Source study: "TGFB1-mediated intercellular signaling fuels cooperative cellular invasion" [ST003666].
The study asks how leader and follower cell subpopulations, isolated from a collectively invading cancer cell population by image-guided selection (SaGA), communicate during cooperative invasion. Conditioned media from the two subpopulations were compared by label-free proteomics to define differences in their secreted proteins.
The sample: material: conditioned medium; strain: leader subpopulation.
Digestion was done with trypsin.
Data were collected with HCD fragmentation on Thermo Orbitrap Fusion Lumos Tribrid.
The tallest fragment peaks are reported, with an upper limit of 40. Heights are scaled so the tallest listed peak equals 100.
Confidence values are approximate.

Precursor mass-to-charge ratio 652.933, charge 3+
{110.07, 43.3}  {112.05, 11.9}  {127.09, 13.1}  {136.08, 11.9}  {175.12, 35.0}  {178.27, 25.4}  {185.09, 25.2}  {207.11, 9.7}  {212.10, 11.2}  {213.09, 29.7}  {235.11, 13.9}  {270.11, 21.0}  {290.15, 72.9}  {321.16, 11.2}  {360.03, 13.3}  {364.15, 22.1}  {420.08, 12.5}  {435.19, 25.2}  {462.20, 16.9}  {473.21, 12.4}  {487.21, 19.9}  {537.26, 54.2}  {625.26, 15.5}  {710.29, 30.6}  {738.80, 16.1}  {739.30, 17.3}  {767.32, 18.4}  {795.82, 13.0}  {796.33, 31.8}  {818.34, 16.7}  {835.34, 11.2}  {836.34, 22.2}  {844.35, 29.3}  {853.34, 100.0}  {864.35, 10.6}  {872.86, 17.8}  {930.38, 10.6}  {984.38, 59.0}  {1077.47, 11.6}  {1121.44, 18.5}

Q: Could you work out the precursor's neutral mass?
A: First m/z − 1.00728, then × 3: 1955.777 Da.

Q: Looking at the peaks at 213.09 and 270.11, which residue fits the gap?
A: The match is glycine (G): gap 57.02, residue mass 57.02.

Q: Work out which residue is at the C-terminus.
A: Arginine, R.

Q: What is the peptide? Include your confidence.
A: PDGPGGGPGGSHMGGNYGDDR, probability 0.99

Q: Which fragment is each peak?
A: y1 (175.12), y2 (290.15), y4 (462.20), y5 (625.26), y6 (739.30), y7 (796.33), y8 (853.34), y9 (984.38), y10 (1121.44), y14(2+) (710.29), y15(2+) (738.80), y16(2+) (767.32), y17(2+) (795.82), y18(2+) (844.35), y19(2+) (872.86), y20(2+) (930.38), b2 (213.09), b3 (270.11), b12(2+) (487.21), y8-18 (835.34), y19-17(2+) (864.35), b11-18 (818.34), a2 (185.09), int GPG (212.10), H immonium (110.07), Y immonium (136.08)